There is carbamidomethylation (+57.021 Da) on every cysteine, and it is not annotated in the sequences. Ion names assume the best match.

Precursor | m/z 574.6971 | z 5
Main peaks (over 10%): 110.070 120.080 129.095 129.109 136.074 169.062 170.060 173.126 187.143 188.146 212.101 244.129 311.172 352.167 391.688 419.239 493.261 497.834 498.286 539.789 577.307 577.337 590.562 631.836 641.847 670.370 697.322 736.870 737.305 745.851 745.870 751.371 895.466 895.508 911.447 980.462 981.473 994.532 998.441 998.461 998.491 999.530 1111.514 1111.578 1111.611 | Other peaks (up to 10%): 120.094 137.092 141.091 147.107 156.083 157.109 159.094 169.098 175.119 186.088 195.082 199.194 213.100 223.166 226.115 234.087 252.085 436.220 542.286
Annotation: 175.12 y1 +R | 419.24 y3 +ML | 577.31 y5 +GT | 911.45 y9 | 998.46 y10 +S | 1111.58 y11 +I | 745.87 y16^2 | 670.37 b6 | 895.47 b9 +PAG | 994.53 b10 +V | 157.11 y1-H2O | 980.46 y10-H2O | 981.47 y10-NH3 | 736.87 y16-H2O^2 | 631.84 b13-H2O^2 | 999.53 b22-H2O^2 | 188.15 a2 | 169.10 PA internal | 186.09 GQ internal | 226.12 PAG internal | 110.07 imm(H) | 120.08 imm(F) | 136.07 imm(Y)
Top hit: SKLHGFPAGVGQTVGAGGHISGGGYGTMLR
ID confidence: 90%
Runners-up: none found
Molecular formula: C125H197N39O37S; Theoretical neutral mass: 2868.4453 Da; Mass error: +1.3 ppm; Explained intensity: 47%; Cleavages seen: 10 of 29; Observed mass: 2868.449 Da; Residues whose order the peaks leave open: S1-F6, P7-G9, G11-V14, G15-H19, G22-Y25, G26-T27, M28-L29

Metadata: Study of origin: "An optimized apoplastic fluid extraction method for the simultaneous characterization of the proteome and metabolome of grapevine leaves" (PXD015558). The sample analysed here came from Vitis vinifera. Sample conditions: material: leaf apoplastic fluid; extract: apoplastic proteins, methanol/ammonium acetate precipitated, in-gel trypsin digest. Proteolysis: trypsin. Instrument for these spectra: TripleTOF 6600.